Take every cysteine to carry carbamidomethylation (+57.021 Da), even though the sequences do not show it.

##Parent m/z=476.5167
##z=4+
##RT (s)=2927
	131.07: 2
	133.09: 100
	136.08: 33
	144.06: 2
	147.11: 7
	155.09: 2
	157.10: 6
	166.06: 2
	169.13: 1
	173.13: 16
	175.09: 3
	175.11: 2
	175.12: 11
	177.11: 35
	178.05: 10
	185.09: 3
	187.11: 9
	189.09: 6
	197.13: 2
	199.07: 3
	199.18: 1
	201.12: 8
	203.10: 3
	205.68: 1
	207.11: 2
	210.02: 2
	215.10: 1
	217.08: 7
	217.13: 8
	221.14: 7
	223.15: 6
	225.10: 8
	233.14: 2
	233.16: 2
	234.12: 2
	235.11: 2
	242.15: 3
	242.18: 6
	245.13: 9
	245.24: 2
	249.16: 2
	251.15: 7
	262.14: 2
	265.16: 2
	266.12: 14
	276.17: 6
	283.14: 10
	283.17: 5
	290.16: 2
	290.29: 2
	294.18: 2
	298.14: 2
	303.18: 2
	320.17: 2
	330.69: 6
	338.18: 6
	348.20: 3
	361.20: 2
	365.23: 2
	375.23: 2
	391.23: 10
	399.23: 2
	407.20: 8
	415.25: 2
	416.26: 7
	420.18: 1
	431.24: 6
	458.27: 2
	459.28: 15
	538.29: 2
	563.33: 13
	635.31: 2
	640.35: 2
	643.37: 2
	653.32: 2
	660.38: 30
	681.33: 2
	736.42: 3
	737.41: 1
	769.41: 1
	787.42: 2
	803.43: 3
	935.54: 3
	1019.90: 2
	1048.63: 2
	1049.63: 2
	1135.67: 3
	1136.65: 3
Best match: TTDTVIHSIFKPFIQR
Chance of being right: 0.99
PTMs: none; Formula: C88H139N23O24; Calculated mass: 1902.0363 Da; Precursor error: +0.7 ppm; Matched intensity: 16%; Backbone bonds with an ion: 9 of 15; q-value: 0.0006; Order not shown by the fragments: D3-H7, F10-K11
Interpreted peaks: {"660.38": "y5", "563.33": "y4", "175.12": "y1", "416.26": "y3", "330.69": "y5^2", "935.54": "y7", "1135.67": "y9", "185.09": "b2-18", "203.10": "b2", "1049.63": "y8 13C", "1048.63": "y8", "175.11": "a2", "303.18": "y2", "399.23": "y3-17"}

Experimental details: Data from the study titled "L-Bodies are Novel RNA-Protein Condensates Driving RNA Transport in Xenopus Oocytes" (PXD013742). Species: Xenopus laevis. Sample details: material: oocyte lysate, cross-linked, size-exclusion void-volume fractions; time: stage II oocyte. The protein sample was treated with trypsin for digestion. The mass spectrometer was Q Exactive.